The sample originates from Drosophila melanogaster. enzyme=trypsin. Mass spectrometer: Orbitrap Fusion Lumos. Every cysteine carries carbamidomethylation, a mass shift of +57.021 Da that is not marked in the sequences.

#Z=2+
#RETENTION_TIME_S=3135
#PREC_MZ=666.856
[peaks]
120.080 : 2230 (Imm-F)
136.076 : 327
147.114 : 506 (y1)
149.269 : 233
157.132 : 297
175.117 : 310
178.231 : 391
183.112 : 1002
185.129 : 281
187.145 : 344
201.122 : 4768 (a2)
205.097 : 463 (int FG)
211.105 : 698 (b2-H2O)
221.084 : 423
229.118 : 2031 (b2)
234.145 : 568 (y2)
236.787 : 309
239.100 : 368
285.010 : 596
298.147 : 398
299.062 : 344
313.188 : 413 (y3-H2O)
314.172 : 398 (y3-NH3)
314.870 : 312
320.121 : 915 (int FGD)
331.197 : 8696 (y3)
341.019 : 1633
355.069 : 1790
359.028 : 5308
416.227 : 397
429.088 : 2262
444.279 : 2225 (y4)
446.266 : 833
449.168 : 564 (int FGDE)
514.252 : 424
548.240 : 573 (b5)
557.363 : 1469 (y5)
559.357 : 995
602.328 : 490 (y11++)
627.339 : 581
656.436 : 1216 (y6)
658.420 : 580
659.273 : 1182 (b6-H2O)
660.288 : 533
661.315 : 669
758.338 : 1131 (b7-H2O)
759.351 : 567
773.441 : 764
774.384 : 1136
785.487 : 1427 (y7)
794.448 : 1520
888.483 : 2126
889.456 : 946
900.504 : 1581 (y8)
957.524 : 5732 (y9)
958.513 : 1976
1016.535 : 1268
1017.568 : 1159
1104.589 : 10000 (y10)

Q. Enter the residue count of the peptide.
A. 12 residues.

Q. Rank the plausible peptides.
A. EVFGDEVLLPSK (99%)

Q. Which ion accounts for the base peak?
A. Assignment for m/z 1104.589: y10, i.e. the last 10 residues (FGDEVLLPSK), charge 1+.